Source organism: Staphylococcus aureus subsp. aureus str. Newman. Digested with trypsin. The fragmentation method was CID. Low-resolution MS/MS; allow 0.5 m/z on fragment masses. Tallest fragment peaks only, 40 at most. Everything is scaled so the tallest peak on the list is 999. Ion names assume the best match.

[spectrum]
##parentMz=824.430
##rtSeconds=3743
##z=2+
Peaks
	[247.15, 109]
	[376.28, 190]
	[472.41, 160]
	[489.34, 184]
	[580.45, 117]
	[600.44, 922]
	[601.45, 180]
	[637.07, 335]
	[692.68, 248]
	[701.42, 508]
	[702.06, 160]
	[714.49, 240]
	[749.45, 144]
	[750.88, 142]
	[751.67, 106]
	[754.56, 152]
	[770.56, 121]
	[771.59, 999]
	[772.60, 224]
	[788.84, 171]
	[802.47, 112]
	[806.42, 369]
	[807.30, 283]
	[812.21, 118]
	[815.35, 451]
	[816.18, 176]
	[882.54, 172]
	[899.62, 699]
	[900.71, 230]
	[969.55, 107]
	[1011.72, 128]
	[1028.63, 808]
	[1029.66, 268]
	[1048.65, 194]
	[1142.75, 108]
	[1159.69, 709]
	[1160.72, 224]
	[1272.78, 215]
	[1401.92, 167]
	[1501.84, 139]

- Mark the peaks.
  y5 600.44
y6 714.49
y7 771.59
y8 899.62
y9 1028.63
y10 1159.69
y10^2 580.45
y11 1272.78
y11^2 637.07
y12 1401.92
y12^2 701.42
b2 247.15
b3 376.28
b4 489.34
b6 749.45
b9 1048.65
b13 1501.84
y7-NH3 754.56
y8-NH3 882.54
y10-NH3 1142.75
y12-H2O^2 692.68
precursor-H2O^2 815.35
y5+i 601.45
y7+i 772.60
y8+i 900.71
y9+i 1029.66
y10+i 1160.72

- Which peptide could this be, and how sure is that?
  FVELMEQGNPSLRK
P(correct): 99%

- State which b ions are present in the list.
  b2, b3, b4, b6, b9 and b13.